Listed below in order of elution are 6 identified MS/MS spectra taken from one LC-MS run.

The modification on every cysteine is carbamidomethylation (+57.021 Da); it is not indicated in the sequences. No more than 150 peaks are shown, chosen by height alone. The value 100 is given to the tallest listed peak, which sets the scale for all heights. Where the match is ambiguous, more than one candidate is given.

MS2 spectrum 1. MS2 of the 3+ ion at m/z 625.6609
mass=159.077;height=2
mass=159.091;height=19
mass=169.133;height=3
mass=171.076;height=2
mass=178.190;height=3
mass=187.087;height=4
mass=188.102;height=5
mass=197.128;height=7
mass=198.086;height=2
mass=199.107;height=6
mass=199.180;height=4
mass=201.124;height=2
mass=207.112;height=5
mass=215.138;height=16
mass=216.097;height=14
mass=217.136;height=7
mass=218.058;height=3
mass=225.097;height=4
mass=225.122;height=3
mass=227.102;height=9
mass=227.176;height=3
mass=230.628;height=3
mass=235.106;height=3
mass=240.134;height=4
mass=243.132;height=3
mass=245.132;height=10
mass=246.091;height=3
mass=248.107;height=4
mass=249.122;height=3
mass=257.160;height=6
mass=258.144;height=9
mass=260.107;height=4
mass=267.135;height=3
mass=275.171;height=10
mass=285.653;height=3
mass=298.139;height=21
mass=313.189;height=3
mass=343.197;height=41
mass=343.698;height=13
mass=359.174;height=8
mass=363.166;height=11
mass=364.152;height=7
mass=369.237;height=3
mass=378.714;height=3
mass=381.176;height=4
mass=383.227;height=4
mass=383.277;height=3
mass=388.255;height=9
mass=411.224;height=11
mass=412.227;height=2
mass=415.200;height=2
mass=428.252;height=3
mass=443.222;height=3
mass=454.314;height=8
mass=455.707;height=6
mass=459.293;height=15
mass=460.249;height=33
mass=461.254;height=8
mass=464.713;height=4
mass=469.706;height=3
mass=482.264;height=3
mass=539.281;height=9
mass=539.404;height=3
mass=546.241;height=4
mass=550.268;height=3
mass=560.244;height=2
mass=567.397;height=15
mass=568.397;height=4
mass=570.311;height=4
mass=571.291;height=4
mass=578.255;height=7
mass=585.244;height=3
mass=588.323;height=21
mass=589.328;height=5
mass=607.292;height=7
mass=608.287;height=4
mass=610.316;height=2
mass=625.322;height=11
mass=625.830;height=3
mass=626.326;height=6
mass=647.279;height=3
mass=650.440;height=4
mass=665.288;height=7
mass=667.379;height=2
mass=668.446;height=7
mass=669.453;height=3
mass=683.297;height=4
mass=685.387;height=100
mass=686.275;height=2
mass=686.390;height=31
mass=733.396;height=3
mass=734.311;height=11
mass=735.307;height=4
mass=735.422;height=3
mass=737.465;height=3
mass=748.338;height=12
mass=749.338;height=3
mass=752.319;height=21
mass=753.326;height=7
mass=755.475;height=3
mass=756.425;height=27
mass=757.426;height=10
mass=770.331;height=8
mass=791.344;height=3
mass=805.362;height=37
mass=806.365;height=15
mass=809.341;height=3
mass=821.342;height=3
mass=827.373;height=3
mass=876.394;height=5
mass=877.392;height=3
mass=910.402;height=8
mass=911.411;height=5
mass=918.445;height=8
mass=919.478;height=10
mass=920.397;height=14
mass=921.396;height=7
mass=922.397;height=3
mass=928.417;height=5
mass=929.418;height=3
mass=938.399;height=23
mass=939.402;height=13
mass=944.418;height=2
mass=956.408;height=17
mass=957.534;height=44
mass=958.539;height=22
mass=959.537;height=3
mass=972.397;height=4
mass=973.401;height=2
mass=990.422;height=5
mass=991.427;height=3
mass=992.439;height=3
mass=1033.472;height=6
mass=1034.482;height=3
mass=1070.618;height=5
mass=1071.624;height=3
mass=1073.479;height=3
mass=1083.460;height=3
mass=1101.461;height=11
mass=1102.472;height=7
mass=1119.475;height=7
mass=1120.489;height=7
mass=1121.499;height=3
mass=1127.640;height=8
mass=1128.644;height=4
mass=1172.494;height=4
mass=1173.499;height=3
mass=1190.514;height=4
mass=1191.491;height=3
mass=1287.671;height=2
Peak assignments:
460.249 → y4
230.628 → y4²⁺
748.338 → y6 +CQ
805.362 → y7 +G
918.445 → y8 +L
1033.472 → y9 +D
383.277 → b3 +RLL
454.314 → b4 +A
567.397 → b5 +L
668.446 → b6 +T
755.475 → b7 +S
957.534 → b9 +SD
1070.618 → b10 +L
1127.640 → b11 +G
1287.671 → b12 +C
443.222 → y4-NH3
285.653 → y5-H2O²⁺
1190.514 → y11-NH3
650.440 → b6-H2O
737.465 → b7-H2O
369.237 → b7-H2O²⁺
539.404 → a5
461.254 → y4 13C
568.397 → b5 13C
669.453 → b6 13C
749.338 → y6 13C
806.365 → y7 13C
958.539 → b9 13C
959.537 → b9 13C2
1034.482 → y9 13C
1071.624 → b10 13C
1128.644 → b11 13C
Best hit: RLLALTSSDLGCQPSRT
Confidence: 99%
Mods: only the fixed ones | Mass error: -3.8 ppm
Probable co-eluting peptide: ELESHSSWYAPEALQK, 3+, precursor 625.63. Ions: b2 243.132, y2 275.171, y3 388.255, y4 459.293, b6 683.297, y6 685.387, y7 756.425, b7 770.331, b8 956.408, b9 1119.475

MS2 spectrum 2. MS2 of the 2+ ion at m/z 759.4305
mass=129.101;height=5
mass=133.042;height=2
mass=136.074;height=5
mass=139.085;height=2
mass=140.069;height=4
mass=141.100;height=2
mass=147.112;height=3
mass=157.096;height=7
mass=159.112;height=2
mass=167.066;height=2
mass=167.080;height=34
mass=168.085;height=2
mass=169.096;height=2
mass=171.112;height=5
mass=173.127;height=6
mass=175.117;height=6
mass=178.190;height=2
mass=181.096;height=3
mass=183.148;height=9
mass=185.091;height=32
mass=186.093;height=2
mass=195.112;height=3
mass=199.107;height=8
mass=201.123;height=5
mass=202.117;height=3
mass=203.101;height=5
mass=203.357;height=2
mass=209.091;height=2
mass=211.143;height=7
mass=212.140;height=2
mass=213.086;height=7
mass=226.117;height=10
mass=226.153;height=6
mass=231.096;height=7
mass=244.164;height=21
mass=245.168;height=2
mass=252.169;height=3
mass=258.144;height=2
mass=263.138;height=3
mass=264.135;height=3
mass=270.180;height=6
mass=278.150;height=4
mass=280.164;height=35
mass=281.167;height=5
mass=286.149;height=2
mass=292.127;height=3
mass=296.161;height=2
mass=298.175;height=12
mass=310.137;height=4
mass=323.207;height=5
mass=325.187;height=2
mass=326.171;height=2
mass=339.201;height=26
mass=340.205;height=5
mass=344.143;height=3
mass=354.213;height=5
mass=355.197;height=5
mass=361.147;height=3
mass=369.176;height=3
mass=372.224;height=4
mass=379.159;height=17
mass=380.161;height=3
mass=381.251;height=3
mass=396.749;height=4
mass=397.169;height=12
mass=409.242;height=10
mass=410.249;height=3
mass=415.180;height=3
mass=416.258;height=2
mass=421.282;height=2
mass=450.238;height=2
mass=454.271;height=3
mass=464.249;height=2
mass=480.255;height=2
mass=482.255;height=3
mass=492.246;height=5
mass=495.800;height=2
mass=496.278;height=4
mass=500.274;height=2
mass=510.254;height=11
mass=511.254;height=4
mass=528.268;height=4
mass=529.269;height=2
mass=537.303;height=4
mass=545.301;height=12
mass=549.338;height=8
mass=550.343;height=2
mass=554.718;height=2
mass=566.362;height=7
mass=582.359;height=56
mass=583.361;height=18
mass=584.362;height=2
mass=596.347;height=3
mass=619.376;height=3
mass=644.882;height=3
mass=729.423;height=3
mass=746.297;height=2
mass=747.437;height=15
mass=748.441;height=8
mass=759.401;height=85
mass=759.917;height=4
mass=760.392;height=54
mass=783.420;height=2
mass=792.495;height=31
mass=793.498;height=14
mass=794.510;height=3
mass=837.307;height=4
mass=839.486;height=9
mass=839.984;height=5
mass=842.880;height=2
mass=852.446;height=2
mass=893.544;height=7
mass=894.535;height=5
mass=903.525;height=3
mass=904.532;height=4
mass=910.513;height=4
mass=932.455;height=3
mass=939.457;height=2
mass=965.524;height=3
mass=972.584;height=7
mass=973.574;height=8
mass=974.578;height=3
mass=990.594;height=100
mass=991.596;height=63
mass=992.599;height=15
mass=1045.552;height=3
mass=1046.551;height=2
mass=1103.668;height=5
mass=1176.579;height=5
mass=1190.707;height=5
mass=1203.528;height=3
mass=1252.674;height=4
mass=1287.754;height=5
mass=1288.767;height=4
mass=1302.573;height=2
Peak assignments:
147.112 → y1 +K
244.164 → y2 +P
372.224 → y3 +Q
582.359 → y5 +PL
792.495 → y7 +PI
396.749 → y7²⁺
893.544 → y8 +T
990.594 → y9 +P
495.800 → y9²⁺
1103.668 → y10 +L
1190.707 → y11 +S
1287.754 → y12 +P
231.096 → b2 +ET
415.180 → b4 +PS
528.268 → b5 +L
129.101 → y1-H2O
226.153 → y2-H2O
354.213 → y3-H2O
355.197 → y3-NH3
972.584 → y9-H2O
973.574 → y9-NH3
213.086 → b2-H2O
310.137 → b3-H2O
397.169 → b4-H2O
510.254 → b5-H2O
203.101 → a2
157.096 → PS-CO internal
167.080 → PS-H2O internal
171.112 → TP-CO internal
173.127 → SL-CO internal
181.096 → TP-H2O internal
183.148 → LP-CO internal
185.091 → PS internal
199.107 → TP internal
201.123 → SL internal
211.143 → LP internal
226.117 → QP internal
278.150 → PTP-H2O internal
280.164 → PSL-H2O internal
296.161 → PTP internal
298.175 → PSL internal
339.201 → PLQ internal
409.242 → LPTP internal
421.282 → PIPL internal
496.278 → PSLPT internal
549.338 → PIPLQ internal
619.376 → PTPIPL internal
168.085 → PS-H2O internal 13C
186.093 → PS internal 13C
245.168 → y2 13C
281.167 → PSL-H2O internal 13C
340.205 → PLQ internal 13C
410.249 → LPTP internal 13C
511.254 → b5-H2O 13C
529.269 → b5 13C
550.343 → PIPLQ internal 13C
583.361 → y5 13C
584.362 → y5 13C2
793.498 → y7 13C
974.578 → y9-NH3 13C
991.596 → y9 13C
992.599 → y9 13C2
1288.767 → y12 13C
Best hit: ETPSLPTPIPLQPK
Confidence: 99%
Mods: none | Mass error: -2.4 ppm

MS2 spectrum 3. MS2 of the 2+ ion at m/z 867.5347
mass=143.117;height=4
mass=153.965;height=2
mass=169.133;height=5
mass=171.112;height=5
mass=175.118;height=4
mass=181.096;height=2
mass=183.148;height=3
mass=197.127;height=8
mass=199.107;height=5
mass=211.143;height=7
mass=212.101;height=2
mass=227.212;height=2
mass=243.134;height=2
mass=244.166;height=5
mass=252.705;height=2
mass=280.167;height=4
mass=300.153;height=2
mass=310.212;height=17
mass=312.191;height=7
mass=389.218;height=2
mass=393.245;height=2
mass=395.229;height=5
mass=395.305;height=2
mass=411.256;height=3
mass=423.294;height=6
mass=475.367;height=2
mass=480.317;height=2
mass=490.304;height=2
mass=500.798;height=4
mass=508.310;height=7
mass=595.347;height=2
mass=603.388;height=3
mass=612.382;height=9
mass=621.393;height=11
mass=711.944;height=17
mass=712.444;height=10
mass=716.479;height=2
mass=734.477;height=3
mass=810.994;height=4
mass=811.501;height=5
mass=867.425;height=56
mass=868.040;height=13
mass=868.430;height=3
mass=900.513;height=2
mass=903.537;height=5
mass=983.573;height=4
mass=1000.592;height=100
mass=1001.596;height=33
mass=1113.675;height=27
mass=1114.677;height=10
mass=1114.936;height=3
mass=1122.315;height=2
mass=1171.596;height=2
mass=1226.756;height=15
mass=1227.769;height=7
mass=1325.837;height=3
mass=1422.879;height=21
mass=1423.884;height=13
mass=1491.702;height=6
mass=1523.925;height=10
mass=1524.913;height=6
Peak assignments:
175.118 → y1 +R
612.382 → y5
903.537 → y7 +YK
1000.592 → y8 +P
500.798 → y8²⁺
1113.675 → y9 +L
1226.756 → y10 +L
1325.837 → y11 +V
1422.879 → y12 +P
711.944 → y12²⁺
1523.925 → y13 +T
810.994 → y14²⁺ +P
211.143 → b2 +LP
312.191 → b3 +T
508.310 → b5 +PV
621.393 → b6 +L
734.477 → b7 +L
983.573 → y8-NH3
490.304 → b5-H2O
603.388 → b6-H2O
183.148 → a2
480.317 → a5
169.133 → PV-CO internal
171.112 → PT-CO internal
181.096 → PT-H2O internal
197.127 → PV internal
199.107 → PT internal
310.212 → PVL internal
389.218 → PYK internal
395.229 → PTPV internal
411.256 → TPVL internal
423.294 → PVLL internal
712.444 → y12²⁺ 13C
811.501 → y14²⁺ 13C
1001.596 → y8 13C
1114.677 → y9 13C
1227.769 → y10 13C
1423.884 → y12 13C
Best hit: LPTPVLLPYKPQVIR
Confidence: 99%
Mods: none | Mass error: -3.2 ppm

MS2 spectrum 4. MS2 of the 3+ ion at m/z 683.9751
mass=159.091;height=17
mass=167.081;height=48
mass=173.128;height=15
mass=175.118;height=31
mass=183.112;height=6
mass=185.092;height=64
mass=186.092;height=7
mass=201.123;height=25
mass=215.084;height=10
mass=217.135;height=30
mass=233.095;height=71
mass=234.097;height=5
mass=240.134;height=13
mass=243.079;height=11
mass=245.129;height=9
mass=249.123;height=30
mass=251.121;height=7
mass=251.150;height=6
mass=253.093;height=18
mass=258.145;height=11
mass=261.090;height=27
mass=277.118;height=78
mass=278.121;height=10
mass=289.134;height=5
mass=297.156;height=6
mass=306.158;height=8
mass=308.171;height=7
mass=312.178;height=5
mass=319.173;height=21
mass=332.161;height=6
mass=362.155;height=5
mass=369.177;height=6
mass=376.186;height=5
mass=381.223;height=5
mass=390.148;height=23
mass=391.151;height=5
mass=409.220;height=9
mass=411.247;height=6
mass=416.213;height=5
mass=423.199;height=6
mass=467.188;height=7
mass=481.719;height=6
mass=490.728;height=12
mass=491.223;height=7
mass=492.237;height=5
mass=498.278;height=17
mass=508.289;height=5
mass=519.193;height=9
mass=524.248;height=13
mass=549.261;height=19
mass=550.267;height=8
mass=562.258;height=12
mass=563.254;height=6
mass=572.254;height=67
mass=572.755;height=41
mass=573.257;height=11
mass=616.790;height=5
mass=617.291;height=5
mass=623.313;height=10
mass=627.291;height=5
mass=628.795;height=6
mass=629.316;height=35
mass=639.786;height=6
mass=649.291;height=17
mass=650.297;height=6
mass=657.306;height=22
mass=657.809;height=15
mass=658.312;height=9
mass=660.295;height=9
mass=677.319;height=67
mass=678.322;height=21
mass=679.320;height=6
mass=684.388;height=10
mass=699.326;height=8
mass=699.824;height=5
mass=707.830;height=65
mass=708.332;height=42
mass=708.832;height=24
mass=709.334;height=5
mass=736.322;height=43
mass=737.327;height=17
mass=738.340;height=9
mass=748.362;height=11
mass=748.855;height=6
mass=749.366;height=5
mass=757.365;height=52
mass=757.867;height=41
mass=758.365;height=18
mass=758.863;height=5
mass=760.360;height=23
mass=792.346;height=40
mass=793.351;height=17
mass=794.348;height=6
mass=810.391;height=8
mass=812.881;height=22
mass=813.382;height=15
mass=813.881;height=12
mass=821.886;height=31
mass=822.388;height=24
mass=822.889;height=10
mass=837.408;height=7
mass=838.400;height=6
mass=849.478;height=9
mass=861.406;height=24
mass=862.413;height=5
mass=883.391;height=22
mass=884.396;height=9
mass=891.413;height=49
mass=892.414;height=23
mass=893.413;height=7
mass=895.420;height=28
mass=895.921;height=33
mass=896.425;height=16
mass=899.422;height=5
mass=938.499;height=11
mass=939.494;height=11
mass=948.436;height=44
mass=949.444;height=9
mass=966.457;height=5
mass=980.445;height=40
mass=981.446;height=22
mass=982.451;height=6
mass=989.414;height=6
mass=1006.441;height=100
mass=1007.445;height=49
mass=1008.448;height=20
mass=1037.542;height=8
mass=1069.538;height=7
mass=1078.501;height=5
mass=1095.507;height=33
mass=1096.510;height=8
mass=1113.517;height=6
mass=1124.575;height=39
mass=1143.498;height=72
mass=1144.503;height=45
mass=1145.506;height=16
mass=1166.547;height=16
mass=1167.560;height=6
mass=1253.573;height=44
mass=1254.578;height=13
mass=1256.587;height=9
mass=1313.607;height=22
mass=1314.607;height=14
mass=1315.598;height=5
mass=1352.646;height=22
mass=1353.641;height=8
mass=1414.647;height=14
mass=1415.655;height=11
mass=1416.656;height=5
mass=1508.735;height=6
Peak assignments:
175.118 → y1 +R
306.158 → y2 +M
492.237 → y3 +W
549.261 → y4 +G
677.319 → y5 +Q
792.346 → y6 +D
891.413 → y7 +V
1006.441 → y8 +D
1143.498 → y9 +H
572.254 → y9²⁺
1256.587 → y10 +L
628.795 → y10²⁺
1313.607 → y11 +G
657.306 → y11²⁺
1414.647 → y12 +T
707.830 → y12²⁺
757.365 → y13²⁺ +V
821.886 → y14²⁺ +E
895.420 → y15²⁺ +F
261.090 → b2 +EM
289.134 → y2-NH3
660.295 → y5-NH3
989.414 → y8-NH3
563.254 → y9-H2O²⁺
748.362 → y13-H2O²⁺
812.881 → y14-H2O²⁺
243.079 → b2-H2O
390.148 → b3-H2O
519.193 → b4-H2O
233.095 → a2
240.134 → VTG-H2O internal
249.123 → FE-CO internal
251.150 → LH internal
253.093 → HD internal
258.145 → VTG internal
277.118 → FE internal
308.171 → GLH internal
376.186 → FEV internal
409.220 → TGLH internal
423.199 → GLHD internal
467.188 → HDVD internal
159.091 → immonium W
234.097 → a2 13C
278.121 → FE internal 13C
391.151 → b3-H2O 13C
550.267 → y4 13C
572.755 → y9²⁺ 13C
573.257 → y9²⁺ 13C2
657.809 → y11²⁺ 13C
658.312 → y11²⁺ 13C2
678.322 → y5 13C
679.320 → y5 13C2
708.332 → y12²⁺ 13C
708.832 → y12²⁺ 13C2
709.334 → y12²⁺ 13C3
757.867 → y13²⁺ 13C
758.365 → y13²⁺ 13C2
758.863 → y13²⁺ 13C3
793.351 → y6 13C
794.348 → y6 13C2
813.382 → y14-H2O²⁺ 13C
813.881 → y14-H2O²⁺ 13C2
822.388 → y14²⁺ 13C
822.889 → y14²⁺ 13C2
892.414 → y7 13C
893.413 → y7 13C2
895.921 → y15²⁺ 13C
896.425 → y15²⁺ 13C2
1007.445 → y8 13C
1008.448 → y8 13C2
1144.503 → y9 13C
1145.506 → y9 13C2
1314.607 → y11 13C
1415.655 → y12 13C
1416.656 → y12 13C2
Best hit: EMFEVTGLHDVDQGWMR
Confidence: 99%
Mods: none | Mass error: -2.4 ppm
Probable co-eluting peptide: LSNTQGVVSAFSTMMSVHR, 3+, precursor 684.67. Ions: b2 201.123, y2 312.178, y3 411.247, b4 416.213, y4 498.278, y5 629.316, y6 760.360, y7 861.406, y8 948.436, y9 1095.507, y10 1166.547, y11 1253.573, y12 1352.646, y14 1508.735

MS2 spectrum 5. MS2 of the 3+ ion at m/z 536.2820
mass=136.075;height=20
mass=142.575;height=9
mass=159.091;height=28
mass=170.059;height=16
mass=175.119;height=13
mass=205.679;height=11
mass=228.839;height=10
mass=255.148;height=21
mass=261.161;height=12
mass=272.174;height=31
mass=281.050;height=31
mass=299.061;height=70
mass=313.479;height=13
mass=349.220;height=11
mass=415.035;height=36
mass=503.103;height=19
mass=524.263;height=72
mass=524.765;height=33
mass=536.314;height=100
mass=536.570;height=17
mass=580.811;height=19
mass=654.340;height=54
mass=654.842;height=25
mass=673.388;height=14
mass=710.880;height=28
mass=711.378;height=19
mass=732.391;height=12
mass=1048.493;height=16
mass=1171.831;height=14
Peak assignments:
175.119 → y1 +R
524.263 → y8²⁺
580.811 → y9²⁺ +L
654.340 → y10²⁺ +F
710.880 → y11²⁺ +L
272.174 → a2
261.161 → LF internal
159.091 → immonium W
524.765 → y8²⁺ 13C
654.842 → y10²⁺ 13C
711.378 → y11²⁺ 13C
Best hit: WLFLPFEDDLRR
Confidence: 99%
Mods: none | Mass error: -3.8 ppm

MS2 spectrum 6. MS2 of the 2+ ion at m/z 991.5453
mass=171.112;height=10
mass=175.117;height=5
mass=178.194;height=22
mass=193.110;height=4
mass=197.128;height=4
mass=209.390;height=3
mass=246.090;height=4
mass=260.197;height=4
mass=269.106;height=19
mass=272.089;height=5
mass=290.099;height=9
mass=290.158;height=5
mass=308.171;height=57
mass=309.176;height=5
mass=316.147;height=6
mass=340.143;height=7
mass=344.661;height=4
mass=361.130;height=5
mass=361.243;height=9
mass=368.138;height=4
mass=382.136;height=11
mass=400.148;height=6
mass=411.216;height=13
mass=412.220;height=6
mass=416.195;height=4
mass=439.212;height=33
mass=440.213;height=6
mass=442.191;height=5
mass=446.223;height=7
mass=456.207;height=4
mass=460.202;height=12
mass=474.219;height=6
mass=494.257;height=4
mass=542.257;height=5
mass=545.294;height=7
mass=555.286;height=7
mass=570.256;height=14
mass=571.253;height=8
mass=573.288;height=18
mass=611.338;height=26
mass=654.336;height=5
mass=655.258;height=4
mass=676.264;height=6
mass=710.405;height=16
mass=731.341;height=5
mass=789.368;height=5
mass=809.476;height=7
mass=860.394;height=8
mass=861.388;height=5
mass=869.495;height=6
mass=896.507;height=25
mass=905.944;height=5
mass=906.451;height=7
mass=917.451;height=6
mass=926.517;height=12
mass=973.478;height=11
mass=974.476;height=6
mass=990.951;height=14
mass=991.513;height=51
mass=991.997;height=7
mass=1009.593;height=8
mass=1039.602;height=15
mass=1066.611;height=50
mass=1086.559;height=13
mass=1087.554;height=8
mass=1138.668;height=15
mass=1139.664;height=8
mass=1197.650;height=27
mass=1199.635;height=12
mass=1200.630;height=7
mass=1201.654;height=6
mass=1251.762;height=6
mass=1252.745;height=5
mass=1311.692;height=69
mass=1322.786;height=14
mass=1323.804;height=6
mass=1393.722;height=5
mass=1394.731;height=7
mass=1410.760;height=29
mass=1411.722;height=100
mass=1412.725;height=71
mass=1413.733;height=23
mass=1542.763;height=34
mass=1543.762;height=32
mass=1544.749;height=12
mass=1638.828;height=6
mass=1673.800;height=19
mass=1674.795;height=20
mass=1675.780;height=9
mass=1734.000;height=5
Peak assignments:
175.117 → y1 +R
869.495 → y7
926.517 → y8 +G
1039.602 → y9 +L
1138.668 → y10 +V
1251.762 → y11 +I
1322.786 → y12 +A
1734.000 → y16
731.341 → b7
1139.664 → y10 13C
Best hit: M[+15.9949]TPSNIAIVLGPNLLWAR
Confidence: 90%
Mods: oxidation on M1 | Mass error: -3.0 ppm
Probable co-eluting peptide: VASSDLVNMGISVVSYTLK, 2+, precursor 992.02. Ions: b2 171.112, y2 260.197, y3 361.243, b5 460.202, b6 573.288, y5 611.338, y6 710.405, y7 809.476, y8 896.507, y9 1009.593, y10 1066.611, y11 1197.650, y12 1311.692, y13 1410.760

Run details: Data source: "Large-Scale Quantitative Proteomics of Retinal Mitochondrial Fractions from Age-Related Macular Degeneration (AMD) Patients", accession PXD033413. Source organism: Homo sapiens. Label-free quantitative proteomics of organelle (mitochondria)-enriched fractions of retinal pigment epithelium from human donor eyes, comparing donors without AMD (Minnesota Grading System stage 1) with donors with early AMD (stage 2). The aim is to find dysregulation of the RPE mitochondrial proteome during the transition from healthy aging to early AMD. The sample: material: retinal pigment epithelium, organelle-enriched fraction; clinical group: no AMD (Minnesota Grading System stage 1). The protease here was trypsin. The mass spectrometer was Orbitrap Fusion Lumos.